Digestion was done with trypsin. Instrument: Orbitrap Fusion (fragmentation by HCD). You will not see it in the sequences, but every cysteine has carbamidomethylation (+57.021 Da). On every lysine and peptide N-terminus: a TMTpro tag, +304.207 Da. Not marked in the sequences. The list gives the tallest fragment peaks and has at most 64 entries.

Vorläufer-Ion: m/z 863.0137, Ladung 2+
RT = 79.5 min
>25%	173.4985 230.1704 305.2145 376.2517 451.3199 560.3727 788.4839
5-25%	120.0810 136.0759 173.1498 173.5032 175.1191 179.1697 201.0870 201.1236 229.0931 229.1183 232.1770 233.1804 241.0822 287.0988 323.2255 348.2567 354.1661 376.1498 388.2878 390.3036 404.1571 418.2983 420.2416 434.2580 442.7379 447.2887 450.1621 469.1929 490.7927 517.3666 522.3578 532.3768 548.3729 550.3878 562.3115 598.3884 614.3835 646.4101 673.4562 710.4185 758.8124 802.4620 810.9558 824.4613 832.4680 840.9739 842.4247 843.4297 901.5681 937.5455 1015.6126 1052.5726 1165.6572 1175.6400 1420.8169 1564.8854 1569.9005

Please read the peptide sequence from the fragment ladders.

The neutral mass is 1724.013 Da for the 2+ precursor at m/z 863.0137.

y ladder, starting at 19.018 for water plus a proton, read from the C-terminus:
y1 451.3199: +432.3021 = K(+304.21)
y2 550.3878: +99.0679 = V
y3 710.4185: +160.0307 = C(+57.02)
y4 824.4613: +114.0428 = N
y5 937.5455: +113.0842 = L/I
y6 1052.5726: +115.0271 = D
y7 1165.6572: +113.0846 = L/I
Delta (MH+ - last y): 559.36 = a gap that could be R + V, after taking off the terminal +304.21

b ladder from the N-terminus, baseline proton = 1.007:
b1 376.2517: +375.2444 = A with the terminal +304.21
b2 447.2887: +71.0370 = A
b3 560.3727: +113.0840 = L/I
b4 673.4562: +113.0835 = L/I
b5 788.4839: +115.0277 = D
b6 901.5681: +113.0842 = L/I
b7 1015.6126: +114.0445 = N
b8 1175.6400: +160.0274 = C(+57.02)
From the final b ion to the whole peptide (MH+ minus water): 531.37 = a gap that could be K(+304.21) + V

For the matched peptide, AALLDINCVK, the calculated mass is 1724.015 Da. The ladders do not distinguish L from I.

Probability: 0.99
Fragment annotation: 201.1236 is LD-CO internal, 229.1183 is LD internal, 305.2145 is whole tag, 348.2567 is a(1), 376.2517 is b(1), 447.2887 is b(2), 451.3199 is y(1), 532.3768 is a(3), 550.3878 is y(2), 560.3727 is b(3), 673.4562 is b(4), 710.4185 is y(3), 788.4839 is b(5), 824.4613 is y(4), 901.5681 is b(6), 937.5455 is y(5), 1015.6126 is b(7), 1052.5726 is y(6), 1165.6572 is y(7), 1175.6400 is b(8)